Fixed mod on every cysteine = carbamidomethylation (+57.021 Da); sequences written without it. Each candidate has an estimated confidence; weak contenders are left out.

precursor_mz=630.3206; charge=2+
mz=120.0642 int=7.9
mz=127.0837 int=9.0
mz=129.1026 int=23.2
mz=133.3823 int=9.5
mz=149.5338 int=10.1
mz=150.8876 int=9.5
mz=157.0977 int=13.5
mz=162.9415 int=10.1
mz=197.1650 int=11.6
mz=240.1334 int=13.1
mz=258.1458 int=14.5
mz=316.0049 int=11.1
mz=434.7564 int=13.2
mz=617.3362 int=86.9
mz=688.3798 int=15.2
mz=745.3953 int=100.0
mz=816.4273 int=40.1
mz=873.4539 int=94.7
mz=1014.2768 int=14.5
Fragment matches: 129.1026 is a2, 157.0977 is b2, 240.1334 is b3-18, 258.1458 is b3, 617.3362 is y7, 688.3798 is y8, 745.3953 is y9, 816.4273 is y10, 873.4539 is y11
Peptide candidates:
  GVTEGAGAGAAATAR, 99%
Mods: none
Molecular formula: C50H86N18O20
Cleavages seen: 7 of 14
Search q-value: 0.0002
Source protein: Hemolin (LOC113508005, A0A7E5X0Q0)
Species: Trichoplusia ni
Precursor neutral mass: 1258.627 Da
Stretches of unproven order: G1-V2, G9-R15

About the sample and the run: Species listed for the study: Spodoptera frugiperda and Trichoplusia ni. Experimental condition: strain: High Five; material: cells; extract: tryptic peptides, high pH reversed-phase prefractionated; method: MaxQuant Andromeda peak list, HCD FTMS. The proteins were cleaved with trypsin. Processing: isotope clusters collapsed and converted to charge 1; other peaks left as measured.